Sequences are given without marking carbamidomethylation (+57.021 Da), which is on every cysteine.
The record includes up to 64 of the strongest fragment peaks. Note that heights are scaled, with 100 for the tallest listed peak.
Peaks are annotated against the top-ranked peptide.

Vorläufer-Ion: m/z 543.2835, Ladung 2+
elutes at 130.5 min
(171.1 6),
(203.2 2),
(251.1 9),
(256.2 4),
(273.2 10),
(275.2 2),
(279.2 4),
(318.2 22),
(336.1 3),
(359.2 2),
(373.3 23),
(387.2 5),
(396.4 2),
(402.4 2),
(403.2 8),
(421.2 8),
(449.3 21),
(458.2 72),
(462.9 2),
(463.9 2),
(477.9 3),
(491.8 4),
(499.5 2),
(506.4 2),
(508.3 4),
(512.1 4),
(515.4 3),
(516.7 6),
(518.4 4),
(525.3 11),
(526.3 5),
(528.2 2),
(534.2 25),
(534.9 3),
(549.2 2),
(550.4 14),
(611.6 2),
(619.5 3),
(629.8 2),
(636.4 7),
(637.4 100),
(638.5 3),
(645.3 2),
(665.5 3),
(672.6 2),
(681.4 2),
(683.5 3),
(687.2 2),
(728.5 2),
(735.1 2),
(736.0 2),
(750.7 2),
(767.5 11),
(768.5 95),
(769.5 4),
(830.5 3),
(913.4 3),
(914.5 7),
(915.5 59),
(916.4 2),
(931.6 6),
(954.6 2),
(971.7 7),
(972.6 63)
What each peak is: 171.1 b2; 256.2 y2; 318.2 b3; 403.2 y3; 421.2 a4; 449.3 b4; 458.2 y7^2+; 508.3 a5; 518.4 b5-H2O; 534.2 precursor-H2O^2+; 550.4 y4; 619.5 y5-H2O; 637.4 y5; 638.5 y5 13C; 665.5 b6-H2O; 683.5 b6; 768.5 y6; 769.5 y6 13C; 830.5 b7; 913.4 b8-H2O; 915.5 y7; 916.4 y7 13C; 931.6 b8; 954.6 y8-H2O; 972.6 y8
Peptide candidates:
#1 LGFMSFFTK[Label:13C(6)15N(2)] 0.99
Modifications: a heavy SILAC label on K9
Theoretical neutral mass: 1084.5507 Da
Error: +1.6 ppm
Cleavages seen: 8 of 8
Protein: Dihydrolipoyllysine-residue succinyltransferase component of 2-oxoglutarate dehydrogenase complex (odhB, Q99U75)
Location: 248-256
Precursor neutral mass: 1084.552 Da

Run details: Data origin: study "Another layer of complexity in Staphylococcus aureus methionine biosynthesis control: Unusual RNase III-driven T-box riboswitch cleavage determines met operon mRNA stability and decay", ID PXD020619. Organism of origin: Staphylococcus aureus subsp. aureus str. Newman. The digest was prepared with trypsin. Acquired with CID fragmentation. Fragment masses are of low resolution, good to about 0.5 m/z.